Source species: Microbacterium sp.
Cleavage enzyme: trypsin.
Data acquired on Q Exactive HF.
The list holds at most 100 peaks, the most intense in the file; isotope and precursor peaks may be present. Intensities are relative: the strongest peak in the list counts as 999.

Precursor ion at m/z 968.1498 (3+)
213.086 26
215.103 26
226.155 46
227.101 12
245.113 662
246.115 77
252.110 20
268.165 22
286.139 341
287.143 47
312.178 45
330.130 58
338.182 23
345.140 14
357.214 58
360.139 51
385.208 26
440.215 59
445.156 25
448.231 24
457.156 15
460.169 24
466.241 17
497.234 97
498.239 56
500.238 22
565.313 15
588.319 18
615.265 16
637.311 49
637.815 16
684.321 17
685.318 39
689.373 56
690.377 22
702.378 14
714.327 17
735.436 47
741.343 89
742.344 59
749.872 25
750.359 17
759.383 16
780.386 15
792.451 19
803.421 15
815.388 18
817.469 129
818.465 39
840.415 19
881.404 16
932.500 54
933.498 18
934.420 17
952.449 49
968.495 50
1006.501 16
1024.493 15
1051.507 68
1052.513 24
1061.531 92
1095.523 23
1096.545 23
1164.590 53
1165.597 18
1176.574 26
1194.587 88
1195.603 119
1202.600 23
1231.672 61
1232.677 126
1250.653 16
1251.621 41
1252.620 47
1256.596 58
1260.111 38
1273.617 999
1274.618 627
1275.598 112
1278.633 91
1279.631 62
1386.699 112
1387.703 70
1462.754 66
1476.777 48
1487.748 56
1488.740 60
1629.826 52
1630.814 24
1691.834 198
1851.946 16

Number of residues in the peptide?
25 residues long.

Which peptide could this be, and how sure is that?
GIDVDDVTHVINHTIPDEDKTYLHR, 99%

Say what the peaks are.
213.086: internal-PD; 215.103: internal-DV; 252.110: internal-NH; 286.139: b3+; 287.143: b3+ 13C; 312.178: y2+; 330.130: internal-DVD; 338.182: internal-VTH; 357.214: a4+; 385.208: b4+; 445.156: internal-DVDD; 457.156: internal-PDED; 466.241: internal-INHT; 500.238: b5+; 588.319: y4+; 615.265: b6+; 637.311: y10++; 637.815: y10++ 13C; 689.373: y5+; 690.377: y5+ 13C; 714.327: b7+; 749.872: b14-H2O++; 750.359: b14-NH3++; 815.388: b8+; 817.469: y6+; 818.465: y6+ 13C; 932.500: y7+; 933.498: y7+ 13C; 934.420: b9-H2O+; 952.449: b9+; 1051.507: b10+; 1052.513: b10+ 13C; 1061.531: y8+; 1164.590: b11+; 1165.597: b11+ 13C; 1176.574: y9+; 1256.596: y10-NH3+; 1273.617: y10+; 1274.618: y10+ 13C; 1278.633: b12+; 1279.631: b12+ 13C; 1386.699: y11+; 1387.703: y11+ 13C; 1487.748: y12+; 1488.740: y12+ 13C; 1629.826: b15+; 1851.946: y15+
Probably co-isolated: TGADDPKPLEAVGPLGGDPE, charge 2, m/z 967.97; its peaks: 245.113: y2+; 345.140: b4+; 360.139: y3+; 460.169: b5+; 684.321: y7+; 685.318: b7+; 741.343: y8+; 840.415: y9+; 1024.493: b10+; 1251.621: b13+